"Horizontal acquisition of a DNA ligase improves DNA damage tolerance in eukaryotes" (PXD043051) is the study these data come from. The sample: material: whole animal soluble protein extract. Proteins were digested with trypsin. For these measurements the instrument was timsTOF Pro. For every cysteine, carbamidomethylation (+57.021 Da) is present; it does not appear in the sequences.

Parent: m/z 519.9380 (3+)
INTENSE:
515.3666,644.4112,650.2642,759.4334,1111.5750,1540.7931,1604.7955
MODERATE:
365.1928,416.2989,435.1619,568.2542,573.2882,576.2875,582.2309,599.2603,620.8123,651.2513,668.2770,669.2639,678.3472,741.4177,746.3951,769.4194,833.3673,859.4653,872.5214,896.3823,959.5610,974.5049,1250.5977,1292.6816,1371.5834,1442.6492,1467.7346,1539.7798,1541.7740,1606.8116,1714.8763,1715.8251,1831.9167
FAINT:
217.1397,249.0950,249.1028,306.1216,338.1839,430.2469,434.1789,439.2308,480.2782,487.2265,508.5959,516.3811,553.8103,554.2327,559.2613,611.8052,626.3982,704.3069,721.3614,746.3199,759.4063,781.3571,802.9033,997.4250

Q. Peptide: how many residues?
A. 13 residues long.

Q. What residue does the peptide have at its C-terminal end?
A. Arginine, symbol R.

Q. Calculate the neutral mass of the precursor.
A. 1556.792 Da, which is the difference m/z − 1.00728 multiplied by 3.

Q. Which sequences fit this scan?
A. QHGEFSIDEVIKR
Estimated confidence: 0.99
Runners-up: none

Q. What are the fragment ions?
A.
m/z 249.0950: b2-NH3
m/z 306.1216: b3-NH3
m/z 416.2989: y3
m/z 434.1789: b4-H2O
m/z 435.1619: b4-NH3
m/z 480.2782: y8^2
m/z 515.3666: y4
m/z 553.8103: y9^2
m/z 582.2309: b5-NH3
m/z 599.2603: b5
m/z 626.3982: y5-H2O
m/z 644.4112: y5
m/z 668.2770: b6-H2O
m/z 669.2639: b6-NH3
m/z 741.4177: y6-H2O
m/z 759.4334: y6
m/z 781.3571: b7-H2O
m/z 872.5214: y7
m/z 896.3823: b8-H2O
m/z 959.5610: y8
m/z 1292.6816: y11

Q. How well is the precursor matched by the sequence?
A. Error in ppm: -1.6 (calculated m/z 519.9388).

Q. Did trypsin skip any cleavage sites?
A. 1, C-terminal to K12.